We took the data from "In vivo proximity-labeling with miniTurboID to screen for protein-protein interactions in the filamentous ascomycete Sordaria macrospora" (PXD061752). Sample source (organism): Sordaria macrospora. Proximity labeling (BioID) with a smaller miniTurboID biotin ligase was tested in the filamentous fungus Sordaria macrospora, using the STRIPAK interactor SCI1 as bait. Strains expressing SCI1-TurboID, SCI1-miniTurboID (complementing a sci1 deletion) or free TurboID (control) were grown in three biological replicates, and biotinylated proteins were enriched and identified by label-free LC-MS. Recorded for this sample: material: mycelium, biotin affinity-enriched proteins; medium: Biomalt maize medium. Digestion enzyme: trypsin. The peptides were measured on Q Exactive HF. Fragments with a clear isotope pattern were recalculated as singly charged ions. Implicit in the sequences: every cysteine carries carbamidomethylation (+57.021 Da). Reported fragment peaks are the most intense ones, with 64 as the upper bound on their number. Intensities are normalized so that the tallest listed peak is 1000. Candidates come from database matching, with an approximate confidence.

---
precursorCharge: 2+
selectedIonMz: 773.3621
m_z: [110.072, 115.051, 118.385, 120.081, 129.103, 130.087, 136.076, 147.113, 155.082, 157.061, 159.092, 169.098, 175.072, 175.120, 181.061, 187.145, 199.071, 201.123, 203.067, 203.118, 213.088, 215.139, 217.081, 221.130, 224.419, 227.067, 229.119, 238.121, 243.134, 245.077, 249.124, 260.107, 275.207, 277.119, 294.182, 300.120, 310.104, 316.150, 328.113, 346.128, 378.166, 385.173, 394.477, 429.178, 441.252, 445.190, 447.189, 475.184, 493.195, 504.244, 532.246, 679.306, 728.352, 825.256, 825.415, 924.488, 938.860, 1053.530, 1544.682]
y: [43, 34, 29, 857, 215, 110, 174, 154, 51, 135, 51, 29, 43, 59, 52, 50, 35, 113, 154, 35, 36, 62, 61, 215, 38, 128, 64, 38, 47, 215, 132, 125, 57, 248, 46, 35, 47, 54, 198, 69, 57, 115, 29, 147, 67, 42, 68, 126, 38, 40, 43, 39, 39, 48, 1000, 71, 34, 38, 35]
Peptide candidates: {"EDTFEVPGTEFFK": 0.99}
Modifications: none; Theoretical neutral mass: 1544.7035 Da; Precursor mass error: +4.0 ppm; Matched intensity: 68%; Bonds covered: 8 of 12; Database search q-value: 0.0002; Source protein: Aminopeptidase (SMACR_00380, A0A8S8ZP02); Protein positions: 621-633; Neutral mass: 1544.710 Da; Residues whose order the peaks leave open: E1-D2, P7-E10
Fragment annotation: 825.42 y7, 120.08 imm(F), 277.12 internal-FE, 245.08 b2, 221.13 internal-TF-CO, 129.10 y1-H2O, 328.11 b3-H2O, 147.11 y1, 249.12 internal-TF, 227.07 b2-H2O, 475.18 b4-H2O, 385.17 internal-PGTE, 201.12 internal-EV-CO, 130.09 y1-NH3, 924.49 y8, 346.13 b3, 441.25 y3, 229.12 internal-EV, 217.08 a2, 378.17 internal-TFE, 155.08 internal-PG, 294.18 y2, 493.20 b4, 1053.53 y9